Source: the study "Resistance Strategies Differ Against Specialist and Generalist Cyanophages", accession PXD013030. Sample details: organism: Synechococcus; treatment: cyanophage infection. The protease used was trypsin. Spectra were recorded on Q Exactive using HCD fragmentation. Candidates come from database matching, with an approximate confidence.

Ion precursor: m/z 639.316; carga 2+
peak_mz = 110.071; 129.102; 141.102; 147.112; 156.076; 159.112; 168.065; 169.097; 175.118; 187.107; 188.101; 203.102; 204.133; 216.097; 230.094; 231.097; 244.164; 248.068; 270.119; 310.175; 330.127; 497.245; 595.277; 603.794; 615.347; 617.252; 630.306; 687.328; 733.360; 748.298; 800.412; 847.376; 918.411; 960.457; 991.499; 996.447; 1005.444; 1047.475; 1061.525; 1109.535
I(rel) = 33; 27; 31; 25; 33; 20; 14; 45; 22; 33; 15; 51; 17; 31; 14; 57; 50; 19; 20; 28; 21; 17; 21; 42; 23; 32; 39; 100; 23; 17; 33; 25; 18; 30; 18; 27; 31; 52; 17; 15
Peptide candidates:
#1 APLNQQEVQNH	99%
Mods: none
Monoisotopic mass: 1276.6160 Da
Intensity explained: 27%
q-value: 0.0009
Residues the ladder does not order: N4-E7, V8-Q9
Peak annotations:
169.097 b2
603.794 y10^2
630.306 parent-H2O^2
110.071 immonium H
156.076 y1
141.102 a2
996.447 y8
595.277 y10-NH3^2
270.119 y2
497.245 y4
1109.535 y9